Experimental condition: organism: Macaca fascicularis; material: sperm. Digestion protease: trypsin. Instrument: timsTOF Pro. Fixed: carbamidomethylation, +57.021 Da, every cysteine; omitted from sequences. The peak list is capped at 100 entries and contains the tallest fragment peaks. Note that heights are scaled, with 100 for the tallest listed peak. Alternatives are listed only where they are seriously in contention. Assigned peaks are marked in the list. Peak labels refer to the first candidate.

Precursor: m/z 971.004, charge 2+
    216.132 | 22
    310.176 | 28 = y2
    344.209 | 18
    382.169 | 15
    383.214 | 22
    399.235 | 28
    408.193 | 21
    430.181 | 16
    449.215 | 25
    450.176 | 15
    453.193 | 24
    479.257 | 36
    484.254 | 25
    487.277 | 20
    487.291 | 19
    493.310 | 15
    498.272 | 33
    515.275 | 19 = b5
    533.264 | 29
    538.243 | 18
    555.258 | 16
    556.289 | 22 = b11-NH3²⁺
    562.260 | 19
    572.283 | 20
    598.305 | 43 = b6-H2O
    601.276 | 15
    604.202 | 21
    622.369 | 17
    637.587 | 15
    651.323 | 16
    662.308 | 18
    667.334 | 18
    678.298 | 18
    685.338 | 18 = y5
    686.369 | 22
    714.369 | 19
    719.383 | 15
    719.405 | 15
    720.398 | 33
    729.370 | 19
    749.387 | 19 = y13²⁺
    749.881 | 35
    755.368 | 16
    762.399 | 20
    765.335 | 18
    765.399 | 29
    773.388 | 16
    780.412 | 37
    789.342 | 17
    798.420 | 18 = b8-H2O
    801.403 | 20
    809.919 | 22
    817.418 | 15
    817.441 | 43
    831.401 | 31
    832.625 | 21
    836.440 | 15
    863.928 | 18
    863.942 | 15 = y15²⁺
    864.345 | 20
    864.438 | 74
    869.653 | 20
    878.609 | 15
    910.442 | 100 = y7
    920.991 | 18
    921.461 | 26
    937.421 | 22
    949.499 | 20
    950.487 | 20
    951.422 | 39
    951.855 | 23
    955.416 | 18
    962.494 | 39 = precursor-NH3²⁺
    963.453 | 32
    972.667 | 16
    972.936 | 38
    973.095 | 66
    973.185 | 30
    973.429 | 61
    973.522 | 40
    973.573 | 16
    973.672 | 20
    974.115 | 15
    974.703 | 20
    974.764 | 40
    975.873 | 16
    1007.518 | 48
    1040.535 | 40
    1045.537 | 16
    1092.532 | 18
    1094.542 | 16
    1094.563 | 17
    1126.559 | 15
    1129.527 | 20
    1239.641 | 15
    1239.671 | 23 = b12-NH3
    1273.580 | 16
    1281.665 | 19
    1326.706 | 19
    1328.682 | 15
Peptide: TLQTATSLSKPQMIMYK
Conf.: 0.90
Also possible: none
Modified residues: none
Molecular formula: C85H145N21O26S2
Calculated monoisotopic mass: 1940.0111 Da
Share of listed intensity explained: 14%
Cleavages seen: 6 of 16
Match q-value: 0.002
Precursor neutral mass: 1939.993 Da